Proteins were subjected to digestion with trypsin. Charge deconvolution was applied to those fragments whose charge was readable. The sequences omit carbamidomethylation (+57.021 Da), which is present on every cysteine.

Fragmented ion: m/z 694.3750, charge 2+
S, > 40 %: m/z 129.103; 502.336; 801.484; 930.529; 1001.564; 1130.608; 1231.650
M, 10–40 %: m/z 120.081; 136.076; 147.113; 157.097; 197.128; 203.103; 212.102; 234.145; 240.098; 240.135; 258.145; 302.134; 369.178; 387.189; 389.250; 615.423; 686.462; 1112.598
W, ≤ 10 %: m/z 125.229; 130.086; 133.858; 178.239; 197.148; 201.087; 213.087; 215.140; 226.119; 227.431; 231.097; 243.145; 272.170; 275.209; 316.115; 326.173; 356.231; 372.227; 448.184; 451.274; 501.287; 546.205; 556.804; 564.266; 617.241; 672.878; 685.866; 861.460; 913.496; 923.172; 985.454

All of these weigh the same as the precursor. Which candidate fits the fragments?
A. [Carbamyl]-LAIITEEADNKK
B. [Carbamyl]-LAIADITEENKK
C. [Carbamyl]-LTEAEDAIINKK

[Carbamyl]-LTEAEDAIINKK, choice C. Matching the b and y ions to the spectrum gives 5 for A, 6 for B and 15 for C.

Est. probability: 0.85
Assigned peaks: {"129.103": "a1", "130.086": "y1-NH3", "147.113": "y1", "157.097": "b1", "201.087": "internal-EA", "203.103": "internal-TE-CO", "213.087": "internal-TE-H2O", "231.097": "internal-TE", "240.135": "b2-H2O", "243.145": "internal-NK", "258.145": "b2", "275.209": "y2", "302.134": "internal-TEA", "316.115": "internal-AED", "356.231": "internal-INK", "369.178": "b3-H2O", "372.227": "y3-NH3", "387.189": "b3", "389.250": "y3", "501.287": "y9(2+)", "502.336": "y4", "556.804": "y10-H2O(2+)", "615.423": "y5", "685.866": "p-NH3(2+)", "686.462": "y6", "801.484": "y7", "913.496": "y8-NH3", "930.529": "y8", "1001.564": "y9", "1112.598": "y10-H2O", "1130.608": "y10", "1231.650": "y11"}